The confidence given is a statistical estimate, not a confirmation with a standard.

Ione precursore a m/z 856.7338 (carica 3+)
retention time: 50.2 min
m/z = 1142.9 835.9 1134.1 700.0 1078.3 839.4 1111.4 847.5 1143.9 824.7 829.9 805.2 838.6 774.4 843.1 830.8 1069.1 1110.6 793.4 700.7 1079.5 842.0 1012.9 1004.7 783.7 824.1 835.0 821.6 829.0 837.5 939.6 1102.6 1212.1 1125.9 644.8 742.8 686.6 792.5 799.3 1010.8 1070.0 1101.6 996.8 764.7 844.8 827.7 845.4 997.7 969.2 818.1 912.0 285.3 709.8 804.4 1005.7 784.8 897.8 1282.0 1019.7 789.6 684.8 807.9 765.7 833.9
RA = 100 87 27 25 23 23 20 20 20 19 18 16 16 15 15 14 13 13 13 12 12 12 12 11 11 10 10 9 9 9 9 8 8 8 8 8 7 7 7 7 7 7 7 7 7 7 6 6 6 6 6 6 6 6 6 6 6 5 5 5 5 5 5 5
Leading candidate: VK(cam)EMTERLEDEEEM(ox)NAELTAK
Conf.: low
Close rivals: (cam)-VKEMTERLEDEEEM(ox)NAELTAK [very low]
Precursor neutral mass: 2567.180 Da
Peak annotations (best match):
y17(2+)	1012.9
y18(2+)	1078.3
y19(2+)	1142.9
b2	285.3
b10(2+)	644.8
b13(2+)	838.6
b14(2+)	912.0
b15(2+)	969.2
b16(2+)	1004.7
b17(2+) or y18-H2O(2+)	1069.1

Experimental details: The sample was taken from Mus musculus. Protein cleavage by trypsin. Precursors were fragmented using CID; instrument: LTQ Orbitrap Elite. Low-resolution MS/MS; allow 0.5 m/z on fragment masses.